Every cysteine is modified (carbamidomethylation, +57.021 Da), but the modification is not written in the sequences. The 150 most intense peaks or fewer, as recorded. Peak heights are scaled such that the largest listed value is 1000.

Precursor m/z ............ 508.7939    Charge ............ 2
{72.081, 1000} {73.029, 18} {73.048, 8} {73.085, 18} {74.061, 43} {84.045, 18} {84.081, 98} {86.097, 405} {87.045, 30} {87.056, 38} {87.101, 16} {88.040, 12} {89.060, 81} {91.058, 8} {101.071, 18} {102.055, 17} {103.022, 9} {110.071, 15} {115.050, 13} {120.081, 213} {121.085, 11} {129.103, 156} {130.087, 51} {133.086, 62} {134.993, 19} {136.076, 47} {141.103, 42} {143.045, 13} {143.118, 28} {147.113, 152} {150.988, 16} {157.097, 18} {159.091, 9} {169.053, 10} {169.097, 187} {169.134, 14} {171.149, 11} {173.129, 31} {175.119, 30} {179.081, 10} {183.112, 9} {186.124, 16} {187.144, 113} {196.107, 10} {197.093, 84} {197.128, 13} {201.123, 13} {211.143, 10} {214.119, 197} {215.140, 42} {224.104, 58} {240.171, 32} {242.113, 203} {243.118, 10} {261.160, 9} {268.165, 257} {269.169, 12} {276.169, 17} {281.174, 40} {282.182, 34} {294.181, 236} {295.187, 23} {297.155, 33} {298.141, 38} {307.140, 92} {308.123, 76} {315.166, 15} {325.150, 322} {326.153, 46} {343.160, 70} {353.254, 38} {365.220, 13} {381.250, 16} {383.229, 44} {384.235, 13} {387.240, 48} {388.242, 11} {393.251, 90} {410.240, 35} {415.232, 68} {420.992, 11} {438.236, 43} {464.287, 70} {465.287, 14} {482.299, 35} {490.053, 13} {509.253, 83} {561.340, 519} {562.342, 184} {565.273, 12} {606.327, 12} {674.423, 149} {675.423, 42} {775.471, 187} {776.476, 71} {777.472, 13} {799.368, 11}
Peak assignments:
72.081  Imm-V
73.085  Imm-V isotope
74.061  Imm-T
84.081  Imm-K-NH3
86.097  Imm-L/I
87.056  Imm-N
87.101  Imm-L/I isotope
115.050  a1
120.081  Imm-F
121.085  Imm-F isotope
129.103  y1-H2O
130.087  y1-NH3
141.103  internal PA-CO
143.045  b1
147.113  y1
169.097  internal PA
173.129  internal VT-CO
183.112  internal VT-H2O
187.144  internal TL-CO
197.128  internal TL-H2O
201.123  internal VT
211.143  internal LP
214.119  a2
215.140  internal TL
224.104  b2-H2O
242.113  b2
243.118  b2 isotope
268.165  internal PAV
269.169  internal PAV isotope
276.169  y2-H2O
281.174  y5++
282.182  internal LPA
294.181  y2
295.187  y2 isotope
315.166  a3
325.150  b3-H2O
326.153  b3-H2O isotope
343.160  b3
381.250  internal LPAV
383.229  internal TLPA
384.235  internal TLPA isotope
393.251  y3
415.232  internal PAVF
438.236  b4-H2O
464.287  y4
465.287  y4 isotope
561.340  y5
562.342  y5 isotope
606.327  b6-H2O
674.423  y6
675.423  y6 isotope
775.471  y7
776.476  y7 isotope
777.472  y7 2nd isotope
Peptide candidates:
1) [Formyl]-NVTLPAVFK [90%]
Molecular formula: C48H77N11O13; Calculated mass: 1015.5702 Da; Mass error: +3.0 ppm; Bonds covered: 8 of 8; Protein: Large ribosomal subunit protein uL4 (Rpl4, Q9D8E6); Location: 21-29; Species: Mus musculus; Neutral mass: 1015.573 Da; Order not shown by the fragments: none

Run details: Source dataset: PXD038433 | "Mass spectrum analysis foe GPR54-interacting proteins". The sample is from Mus musculus. Sample conditions: strain: RAW264.7; material: macrophage cell line whole-cell lysate; time: 20 minutes; extract: anti-Gpr54 immunoprecipitation, on-bead tryptic digest. Enzymatic digestion was performed using trypsin. Acquisition: HCD on Q Exactive.